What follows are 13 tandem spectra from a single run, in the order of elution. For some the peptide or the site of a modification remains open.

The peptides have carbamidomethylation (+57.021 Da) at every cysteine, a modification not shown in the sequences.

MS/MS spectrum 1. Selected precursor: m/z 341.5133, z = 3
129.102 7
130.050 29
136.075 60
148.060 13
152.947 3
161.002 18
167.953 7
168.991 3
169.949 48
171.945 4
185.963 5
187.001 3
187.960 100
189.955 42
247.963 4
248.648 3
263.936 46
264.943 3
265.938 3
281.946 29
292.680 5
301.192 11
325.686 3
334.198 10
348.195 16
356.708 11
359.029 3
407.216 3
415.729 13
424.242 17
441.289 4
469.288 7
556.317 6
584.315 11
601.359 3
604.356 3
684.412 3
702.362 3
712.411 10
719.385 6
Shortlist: {"KDIRAQYE": "highly likely"}
Mods: none; Precursor error: -1.2 ppm; Matched intensity: 27%; From protein: Neurofilament light polypeptide (NEFL, P07196)
Marked peaks:
y(1)-H2O	130.050
Imm-Y	136.075
y(1)	148.060
b(4)-NH3²⁺	248.648
b(5)²⁺	292.680
b(6)-NH3²⁺	348.195
b(6)²⁺	356.708
int. IRAQ	469.288
a(6)	684.412
b(6)	712.411

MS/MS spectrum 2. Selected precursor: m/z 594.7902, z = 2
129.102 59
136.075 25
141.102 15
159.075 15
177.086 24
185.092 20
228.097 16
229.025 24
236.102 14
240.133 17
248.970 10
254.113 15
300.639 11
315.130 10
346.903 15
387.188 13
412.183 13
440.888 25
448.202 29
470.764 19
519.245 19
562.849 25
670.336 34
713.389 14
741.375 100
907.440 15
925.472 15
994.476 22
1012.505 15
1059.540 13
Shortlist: {"KEEPSVAPSSTG": "highly likely"}
Mods: none; Precursor error: -1.0 ppm; Matched intensity: 51%; From protein: NADH dehydrogenase [ubiquinone] 1 alpha subcomplex assembly factor 2 (NDUFAF2, Q8N183)
Marked peaks:
y(2)-H2O	159.075
y(2)	177.086
int. PS	185.092
b(2)-H2O	240.133
b(3)	387.188
y(5)	448.202
y(6)	519.245
b(6)	670.336
b(7)	741.375
b(9)-H2O	907.440
b(9)	925.472
b(10)-H2O	994.476
b(10)	1012.505

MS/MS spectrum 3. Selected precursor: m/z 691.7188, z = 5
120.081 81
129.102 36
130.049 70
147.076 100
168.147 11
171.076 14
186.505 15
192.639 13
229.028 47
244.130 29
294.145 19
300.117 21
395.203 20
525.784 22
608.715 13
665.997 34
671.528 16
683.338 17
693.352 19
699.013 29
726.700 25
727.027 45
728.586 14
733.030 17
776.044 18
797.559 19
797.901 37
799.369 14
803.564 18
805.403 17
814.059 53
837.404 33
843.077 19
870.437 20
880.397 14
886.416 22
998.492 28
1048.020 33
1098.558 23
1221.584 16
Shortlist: {"KEHPTTKDITGGSEERGATVTEDSETSTESFQ": "highly likely"}
Mods: none; Precursor error: -2.3 ppm; Matched intensity: 50%; From protein: Ankyrin-2 (ANK2, Q01484)
Marked peaks:
Imm-F	120.081
y(1)-NH3	130.049
y(1)	147.076
int. KD	244.130
y(2)	294.145
b(3)	395.203
b(9)²⁺	525.784
b(19)³⁺	665.997
b(20)³⁺	699.013
b(23)³⁺	814.059
b(24)³⁺	843.077
b(19)²⁺	998.492
b(20)²⁺	1048.020
b(21)²⁺	1098.558

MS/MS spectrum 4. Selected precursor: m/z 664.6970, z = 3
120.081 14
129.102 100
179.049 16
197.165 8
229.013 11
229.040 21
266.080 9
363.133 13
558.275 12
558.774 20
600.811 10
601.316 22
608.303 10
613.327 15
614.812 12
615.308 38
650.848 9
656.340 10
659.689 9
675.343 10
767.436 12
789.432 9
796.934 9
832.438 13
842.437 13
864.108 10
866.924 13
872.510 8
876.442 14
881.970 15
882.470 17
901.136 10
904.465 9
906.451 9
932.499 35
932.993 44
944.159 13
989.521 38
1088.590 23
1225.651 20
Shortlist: {"KTVSTLHHVLQRTIQCA": "highly likely"}
Mods: only the fixed ones; Precursor error: -2.2 ppm; Matched intensity: 35%; From protein: Pyridoxal kinase (PDXK, O00764)
Marked peaks:
y(10)²⁺	613.327
b(7)	767.436
y(14)²⁺	832.438
y(7)	876.442
y(15)²⁺	881.970
y(15)²⁺+i	882.470
y(16)²⁺	932.499
y(16)²⁺+i	932.993
y(8)	989.521
y(9)	1088.590
y(10)	1225.651

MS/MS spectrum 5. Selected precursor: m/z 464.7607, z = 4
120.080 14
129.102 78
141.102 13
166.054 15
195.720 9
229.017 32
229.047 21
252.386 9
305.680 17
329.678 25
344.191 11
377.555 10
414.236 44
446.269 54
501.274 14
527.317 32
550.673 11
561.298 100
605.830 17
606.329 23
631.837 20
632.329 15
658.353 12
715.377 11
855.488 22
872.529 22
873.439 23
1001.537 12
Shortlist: {"KGIDLTQVKGTGPDGRIT": "highly likely"}
Mods: none; Precursor error: -1.4 ppm; Matched intensity: 63%; From protein: Dihydrolipoyllysine-residue acetyltransferase component of pyruvate dehydrogenase complex, mitochondrial (DLAT, P10515)
Marked peaks:
b(3)-H2O²⁺	141.102
b(6)-H2O²⁺	305.680
y(6)²⁺	329.678
int. KGTG	344.191
b(4)	414.236
y(4)	446.269
y(10)²⁺	501.274
b(5)	527.317
y(5)	561.298
y(12)-H2O²⁺	605.830
y(12)-NH3²⁺	606.329
y(6)	658.353
y(7)	715.377
b(8)	855.488
y(9)	873.439
y(10)	1001.537

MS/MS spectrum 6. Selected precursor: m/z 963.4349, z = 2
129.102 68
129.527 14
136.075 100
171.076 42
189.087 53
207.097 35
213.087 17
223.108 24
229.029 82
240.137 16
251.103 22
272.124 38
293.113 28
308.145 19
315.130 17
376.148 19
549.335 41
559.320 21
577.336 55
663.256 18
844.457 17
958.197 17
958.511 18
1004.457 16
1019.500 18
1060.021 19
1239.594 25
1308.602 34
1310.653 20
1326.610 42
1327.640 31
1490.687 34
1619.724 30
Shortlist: {"KITSFPESEGYSYETST": "highly likely"}
Mods: none; Precursor error: -1.3 ppm; Matched intensity: 44%; From protein: Microtubule-associated protein 1B (MAP1B, P46821)
Marked peaks:
Imm-Y	136.075
y(2)-H2O	189.087
y(2)	207.097
y(3)	308.145
a(5)	549.335
b(5)-H2O	559.320
b(5)	577.336
int. PESEGY	663.256
b(9)	1019.500
b(11)	1239.594
b(12)-H2O	1308.602
b(12)	1326.610

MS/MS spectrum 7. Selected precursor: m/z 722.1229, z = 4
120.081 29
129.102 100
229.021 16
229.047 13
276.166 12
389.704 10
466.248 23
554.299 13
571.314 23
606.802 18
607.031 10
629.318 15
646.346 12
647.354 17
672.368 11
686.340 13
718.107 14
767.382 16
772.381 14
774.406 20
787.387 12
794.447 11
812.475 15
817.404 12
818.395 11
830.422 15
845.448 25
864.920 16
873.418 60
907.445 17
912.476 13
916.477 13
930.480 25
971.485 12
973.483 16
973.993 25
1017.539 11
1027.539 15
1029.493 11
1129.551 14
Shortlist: {"KQISNLQQSISDAEQRGENALKDAKN": "highly likely"}
Mods: none; Precursor error: -0.5 ppm; Matched intensity: 33%; From protein: Keratin, type II cytoskeletal 1 (KRT1, P04264)
Marked peaks:
b(2)-H2O²⁺	120.081
b(5)-NH3	554.299
b(5)	571.314
y(12)²⁺	672.368
y(14)²⁺	772.381
b(7)-H2O	794.447
b(7)	812.475
y(16)-NH3²⁺	864.920
y(16)²⁺	873.418
y(18)²⁺	973.483
y(18)²⁺+i	973.993
b(9)	1027.539

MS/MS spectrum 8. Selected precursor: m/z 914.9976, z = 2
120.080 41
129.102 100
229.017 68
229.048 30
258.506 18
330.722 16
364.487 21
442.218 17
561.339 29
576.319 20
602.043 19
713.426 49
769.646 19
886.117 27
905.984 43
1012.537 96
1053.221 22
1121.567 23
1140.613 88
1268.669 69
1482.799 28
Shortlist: {"KAFTIQGAPSDSGPLRIA": "highly likely"}
Mods: none; Precursor error: -2.0 ppm; Matched intensity: 53%; From protein: Amphiphysin (AMPH, P49418)
Marked peaks:
Imm-F	120.080
b(5)	561.339
y(7)	713.426
parent-H2O²⁺	905.984
y(10)	1012.537
y(12)	1140.613
y(13)	1268.669
y(15)	1482.799

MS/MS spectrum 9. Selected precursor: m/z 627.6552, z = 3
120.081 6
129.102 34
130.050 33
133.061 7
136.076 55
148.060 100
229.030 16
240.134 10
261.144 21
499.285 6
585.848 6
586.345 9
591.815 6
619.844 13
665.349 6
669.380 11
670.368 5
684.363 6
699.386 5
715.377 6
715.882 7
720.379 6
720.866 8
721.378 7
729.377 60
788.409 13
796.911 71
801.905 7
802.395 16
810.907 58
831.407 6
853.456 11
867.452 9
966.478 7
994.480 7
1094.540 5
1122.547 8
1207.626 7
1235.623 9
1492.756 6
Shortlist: {"KEQLQGLNDRFAGYIE": "highly likely"}
Mods: none; Precursor error: +0.5 ppm; Matched intensity: 60%; From protein: Neurofilament medium polypeptide (NEFM, P07197)
Marked peaks:
Imm-F	120.081
y(1)-H2O	130.050
Imm-Y	136.076
y(1)	148.060
b(2)-H2O	240.134
y(2)	261.144
b(4)	499.285
b(10)²⁺	591.815
b(11)²⁺	665.349
b(6)	684.363
b(13)-H2O²⁺	720.379
b(13)-NH3²⁺	720.866
b(13)²⁺	729.377
b(14)-H2O²⁺	801.905
b(14)-NH3²⁺	802.395
b(14)²⁺	810.907
b(15)²⁺	867.452

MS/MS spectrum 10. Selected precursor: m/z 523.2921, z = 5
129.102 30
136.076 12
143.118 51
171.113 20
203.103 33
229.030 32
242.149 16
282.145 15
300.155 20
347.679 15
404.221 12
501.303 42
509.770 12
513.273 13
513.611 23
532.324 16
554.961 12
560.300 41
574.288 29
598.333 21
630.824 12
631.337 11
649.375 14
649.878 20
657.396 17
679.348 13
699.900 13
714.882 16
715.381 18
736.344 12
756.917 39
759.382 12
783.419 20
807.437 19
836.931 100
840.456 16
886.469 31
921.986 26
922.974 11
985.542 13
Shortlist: {"KTTGLVGLAVCNTPHERLRILYT": "highly likely"}
Mods: only the fixed ones; Precursor error: -1.0 ppm; Matched intensity: 55%; From protein: NADH dehydrogenase [ubiquinone] 1 alpha subcomplex subunit 5 (NDUFA5, Q16718)
Marked peaks:
Imm-Y	136.076
int. GL-CO	143.118
int. GL	171.113
int. TT	203.103
b(5)-H2O²⁺	242.149
b(5)	501.303
y(8)²⁺	532.324
b(16)³⁺	560.300
y(10)²⁺	649.375
y(10)²⁺+i	649.878
b(7)	657.396
y(11)²⁺	699.900
y(12)²⁺	756.917
y(13)²⁺	836.931
y(14)²⁺	886.469
y(15)²⁺	921.986

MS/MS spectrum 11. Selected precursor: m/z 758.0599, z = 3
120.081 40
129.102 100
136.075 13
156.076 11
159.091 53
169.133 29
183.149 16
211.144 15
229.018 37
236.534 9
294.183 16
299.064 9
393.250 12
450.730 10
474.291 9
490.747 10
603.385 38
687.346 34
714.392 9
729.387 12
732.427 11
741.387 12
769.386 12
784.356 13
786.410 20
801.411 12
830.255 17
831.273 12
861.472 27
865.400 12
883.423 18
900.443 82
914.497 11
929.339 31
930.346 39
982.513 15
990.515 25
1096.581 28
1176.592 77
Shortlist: {"KTSQGNAVNPVWEEEPIVFK": "almost certain"}
Mods: none; Precursor error: +1.9 ppm; Matched intensity: 59%; From protein: 1-phosphatidylinositol 4,5-bisphosphate phosphodiesterase beta-1 (PLCB1, Q9NQ66)
Marked peaks:
Imm-F	120.081
y(1)-H2O	129.102
Imm-W	159.091
int. PI-CO	183.149
int. PI	211.144
y(2)	294.183
y(3)	393.250
b(9)²⁺	450.730
b(10)-NH3²⁺	490.747
y(5)	603.385
b(7)	687.346
y(6)	732.427
b(8)-NH3	769.386
b(8)	786.410
y(7)	861.472
b(9)-NH3	883.423
y(8)	990.515
b(11)	1096.581
y(9)	1176.592

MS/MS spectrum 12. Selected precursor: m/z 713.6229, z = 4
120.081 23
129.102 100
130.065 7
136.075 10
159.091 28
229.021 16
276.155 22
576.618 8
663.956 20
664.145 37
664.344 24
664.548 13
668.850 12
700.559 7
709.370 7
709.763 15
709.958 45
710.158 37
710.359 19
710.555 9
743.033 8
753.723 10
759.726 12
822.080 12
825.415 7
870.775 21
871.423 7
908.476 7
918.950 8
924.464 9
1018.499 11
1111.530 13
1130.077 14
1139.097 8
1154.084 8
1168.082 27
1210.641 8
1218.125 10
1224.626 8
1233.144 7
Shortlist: {"KLFGAAEVQRFNRDVDETISWIKE": "highly likely"}
Mods: none; Precursor error: -1.4 ppm; Matched intensity: 27%; From protein: Spectrin alpha chain, non-erythrocytic 1 (SPTAN1, Q13813)
Marked peaks:
Imm-F	120.081
Imm-W	159.091
y(2)	276.155
parent-NH3⁴⁺	709.370
b(20)³⁺	759.726
y(22)³⁺	870.775
y(23)³⁺	908.476
y(16)²⁺	1018.499
b(20)-H2O²⁺	1130.077
b(20)²⁺	1139.097
y(19)²⁺	1168.082

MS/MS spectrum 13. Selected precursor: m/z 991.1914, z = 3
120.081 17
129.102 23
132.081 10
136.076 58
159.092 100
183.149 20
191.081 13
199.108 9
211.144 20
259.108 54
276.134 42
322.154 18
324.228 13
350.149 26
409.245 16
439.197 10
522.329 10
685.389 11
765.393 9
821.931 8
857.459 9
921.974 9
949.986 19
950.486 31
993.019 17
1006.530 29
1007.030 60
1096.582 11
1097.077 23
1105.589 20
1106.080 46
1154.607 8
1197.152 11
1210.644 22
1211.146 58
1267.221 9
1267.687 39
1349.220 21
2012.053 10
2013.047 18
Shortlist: {"KEELRGNVLSLECIAEGLPTPIIYWA": "about even"}
Marked peaks:
Imm-Y	136.076
Imm-W	159.092
y(2)	276.134
int. PII	324.228
int. LPTP	409.245
y(3)	439.197
int. PTPII	522.329
int. PTPIIY	685.389
b(17)²⁺	949.986
b(17)²⁺+i	950.486
b(18)²⁺	1006.530
b(18)²⁺+i	1007.030
b(20)-H2O²⁺	1096.582
b(20)-NH3²⁺	1097.077
b(20)²⁺	1105.589
b(22)²⁺	1210.644
b(22)²⁺+i	1211.146
b(18)	2012.053
b(18)+i	2013.047

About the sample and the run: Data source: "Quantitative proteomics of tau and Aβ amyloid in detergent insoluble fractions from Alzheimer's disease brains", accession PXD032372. Material from Homo sapiens was analysed. Recorded for this sample: material: frontal cortex; clinical group: Alzheimer's disease. The digest was prepared with Lys-N. Note that the data were acquired on Orbitrap Eclipse with HCD fragmentation.